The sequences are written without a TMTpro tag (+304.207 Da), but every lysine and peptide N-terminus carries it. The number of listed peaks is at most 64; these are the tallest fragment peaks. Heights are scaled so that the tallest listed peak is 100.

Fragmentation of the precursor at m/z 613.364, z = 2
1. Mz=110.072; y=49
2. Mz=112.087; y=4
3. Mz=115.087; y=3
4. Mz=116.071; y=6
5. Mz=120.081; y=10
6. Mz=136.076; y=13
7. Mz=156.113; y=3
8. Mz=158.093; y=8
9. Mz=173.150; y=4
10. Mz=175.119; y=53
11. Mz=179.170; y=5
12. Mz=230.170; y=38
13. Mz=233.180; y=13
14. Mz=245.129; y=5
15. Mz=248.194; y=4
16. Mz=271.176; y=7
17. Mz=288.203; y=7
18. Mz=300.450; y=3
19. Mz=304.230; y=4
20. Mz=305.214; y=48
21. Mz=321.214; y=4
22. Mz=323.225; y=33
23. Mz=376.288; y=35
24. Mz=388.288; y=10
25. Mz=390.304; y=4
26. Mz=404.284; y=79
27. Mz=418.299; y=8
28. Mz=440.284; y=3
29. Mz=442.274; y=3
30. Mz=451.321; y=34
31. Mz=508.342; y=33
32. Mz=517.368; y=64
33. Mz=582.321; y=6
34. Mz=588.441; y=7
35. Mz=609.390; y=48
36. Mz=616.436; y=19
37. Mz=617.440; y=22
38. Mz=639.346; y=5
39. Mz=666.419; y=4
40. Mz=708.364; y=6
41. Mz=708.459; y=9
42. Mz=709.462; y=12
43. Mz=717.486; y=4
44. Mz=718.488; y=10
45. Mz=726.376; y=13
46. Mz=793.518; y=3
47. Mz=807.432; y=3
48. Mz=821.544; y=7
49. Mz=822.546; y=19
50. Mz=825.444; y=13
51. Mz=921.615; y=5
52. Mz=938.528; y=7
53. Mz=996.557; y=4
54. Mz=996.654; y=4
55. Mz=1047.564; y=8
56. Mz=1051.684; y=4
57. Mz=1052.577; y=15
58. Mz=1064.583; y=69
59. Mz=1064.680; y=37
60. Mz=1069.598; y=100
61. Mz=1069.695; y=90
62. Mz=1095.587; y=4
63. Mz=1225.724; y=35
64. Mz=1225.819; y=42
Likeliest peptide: GGGYSVLIR
Confidence: 90%
Runners-up: none found
Chemical formula: C49[13C]7H93N13[15N]2O15; Theoretical neutral mass: 1224.7151 Da; Bond coverage: 5 of 8; Source protein: E3 ubiquitin-protein ligase TRIM32 (TRIM32, Q13049); Location: 605-613; Protein's organism: Homo sapiens; Neutral mass: 1224.713 Da; Order not shown by the fragments: G1-Y4
Assigned peaks: 175.12 y1+; 288.20 y2+; 639.35 b4+; 726.38 b5+; 825.44 b6+; 938.53 b7+; 158.09 y1-NH3+; 271.18 y2-NH3+; 708.36 b5-H2O+; 807.43 b6-H2O+; 1225.72 prec+; 112.09 immonium R-NH3; 136.08 immonium Y; 305.21 whole tag

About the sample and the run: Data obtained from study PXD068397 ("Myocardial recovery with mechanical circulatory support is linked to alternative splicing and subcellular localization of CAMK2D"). Source organism: Homo sapiens. The digesting enzyme was trypsin. Measurements were performed with Q Exactive HF-X as the instrument. Peaks come from MaxQuant's processed lists, in which most multiply charged fragments are given as 1+.